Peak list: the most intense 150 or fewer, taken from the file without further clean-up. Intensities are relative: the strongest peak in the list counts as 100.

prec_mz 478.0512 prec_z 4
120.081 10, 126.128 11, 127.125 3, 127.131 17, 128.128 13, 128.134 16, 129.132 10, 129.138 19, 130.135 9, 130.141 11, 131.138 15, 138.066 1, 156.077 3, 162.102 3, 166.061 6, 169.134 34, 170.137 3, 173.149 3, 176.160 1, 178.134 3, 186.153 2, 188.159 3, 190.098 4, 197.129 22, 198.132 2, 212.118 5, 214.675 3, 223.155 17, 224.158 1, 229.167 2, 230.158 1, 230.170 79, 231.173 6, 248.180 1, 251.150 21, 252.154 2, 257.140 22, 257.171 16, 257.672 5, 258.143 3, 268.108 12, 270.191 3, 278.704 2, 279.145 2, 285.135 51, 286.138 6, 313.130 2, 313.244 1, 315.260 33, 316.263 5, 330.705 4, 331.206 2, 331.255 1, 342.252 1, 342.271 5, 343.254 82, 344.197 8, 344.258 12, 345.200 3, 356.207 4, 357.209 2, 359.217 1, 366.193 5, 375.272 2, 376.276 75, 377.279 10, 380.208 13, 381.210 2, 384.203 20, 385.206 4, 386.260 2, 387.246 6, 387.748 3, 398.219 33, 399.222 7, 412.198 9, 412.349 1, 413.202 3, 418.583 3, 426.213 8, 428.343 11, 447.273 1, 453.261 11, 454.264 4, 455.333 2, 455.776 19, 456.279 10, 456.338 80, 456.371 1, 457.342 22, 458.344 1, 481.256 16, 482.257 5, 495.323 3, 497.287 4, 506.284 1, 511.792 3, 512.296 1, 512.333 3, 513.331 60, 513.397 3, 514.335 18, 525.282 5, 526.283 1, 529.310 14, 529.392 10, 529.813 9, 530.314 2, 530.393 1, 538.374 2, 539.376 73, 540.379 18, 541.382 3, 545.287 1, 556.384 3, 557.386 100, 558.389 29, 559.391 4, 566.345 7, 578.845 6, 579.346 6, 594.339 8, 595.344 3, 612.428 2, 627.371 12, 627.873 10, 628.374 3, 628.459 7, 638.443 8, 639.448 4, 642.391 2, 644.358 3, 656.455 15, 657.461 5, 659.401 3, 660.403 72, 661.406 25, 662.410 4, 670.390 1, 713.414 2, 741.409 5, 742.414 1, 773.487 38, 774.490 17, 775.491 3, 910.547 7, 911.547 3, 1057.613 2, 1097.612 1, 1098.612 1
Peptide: (tmt)-IITVPVFHLFHK(tmt), probability 99%
Molecular formula: C89[13C]8H151N19[15N]2O18
Bond coverage: 11 of 11
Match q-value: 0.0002
Source protein: Dual E2 ubiquitin-conjugating enzyme/E3 ubiquitin-protein ligase BIRC6 (BIRC6, Q9NR09)
Protein positions: 3959-3970
Species: Homo sapiens
Neutral mass: 1908.176 Da
Order not fixed by the main ion series: none
Ions assigned: 120.081 (immonium F), 126.128 (reporter ion), 127.125 (reporter ion), 127.131 (reporter ion), 128.128 (reporter ion), 128.134 (reporter ion), 129.132 (reporter ion), 129.138 (reporter ion), 130.135 (reporter ion), 130.141 (reporter ion), 131.138 (reporter ion), 169.134 (int(VP-28)), 170.137 (int(VP-28) M+1), 197.129 (int(VP)), 198.132 (int(VP) M+1), 223.155 (int(HL-28)), 224.158 (int(HL-28) M+1), 230.170 (intact tag), 231.173 (intact tag M+1), 251.150 (int(HL)), 252.154 (int(HL) M+1), 257.140 (int(FH-28)), 257.171 (y(2)^2), 257.672 (y(2)^2 M+1), 258.143 (int(FH-28) M+1), 285.135 (int(FH)), 286.138 (int(FH) M+1), 315.260 (a(1)), 316.263 (a(1) M+1), 330.705 (y(3)^2), 331.206 (y(3)^2 M+1), 343.254 (b(1)), 344.197 (int(PVF)), 344.258 (b(1) M+1), 345.200 (int(PVF) M+1), 376.276 (y(1)), 377.279 (y(1) M+1), 384.203 (int(VFH)), 385.206 (int(VFH) M+1), 387.246 (y(4)^2), 387.748 (y(4)^2 M+1), 398.219 (int(FHL)), 399.222 (int(FHL) M+1), 418.583 (y(8)^3), 428.343 (a(2)), 455.776 (y(5)^2), 456.279 (y(5)^2 M+1), 456.338 (b(2)), 457.342 (b(2) M+1), 458.344 (b(2) M+2), 481.256 (int(PVFH)), 482.257 (int(PVFH) M+1), 495.323 (y(2)-18), 497.287 (int(VFHL)), 513.331 (y(2)), 514.335 (y(2) M+1), 529.310 (y(6)^2), 529.392 (a(3)), 529.813 (y(6)^2 M+1), 530.314 (y(6)^2 M+2), 530.393 (a(3) M+1), 539.376 (b(3)-18), 540.379 (b(3)-18 M+1), 541.382 (b(3)-18 M+2), 545.287 (int(FHLF)), 557.386 (b(3)), 558.389 (b(3) M+1), 559.391 (b(3) M+2), 578.845 (y(7)^2), 579.346 (y(7)^2 M+1), 594.339 (int(PVFHL)), 595.344 (int(PVFHL) M+1), 627.371 (y(8)^2), 627.873 (y(8)^2 M+1), 628.374 (y(8)^2 M+2), 628.459 (a(4)), 638.443 (b(4)-18), 639.448 (b(4)-18 M+1), 642.391 (y(3)-18), 656.455 (b(4)), 657.461 (b(4) M+1), 660.403 (y(3)), 661.406 (y(3) M+1), 662.410 (y(3) M+2), 741.409 (int(PVFHLF)), 742.414 (int(PVFHLF) M+1), 773.487 (y(4)), 774.490 (y(4) M+1), 775.491 (y(4) M+2), 910.547 (y(5)), 911.547 (y(5) M+1), 1057.613 (y(6))

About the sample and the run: Source organism: Homo sapiens. Sample details: material: lung tissue; clinical group: never-smoker lung adenocarcinoma without EGFR or ALK alteration; extract: tryptic peptides, high-pH reversed-phase fraction, global proteome; fraction: 16. The peptides result from digestion with trypsin. Instrument: Q Exactive; fragmentation: HCD.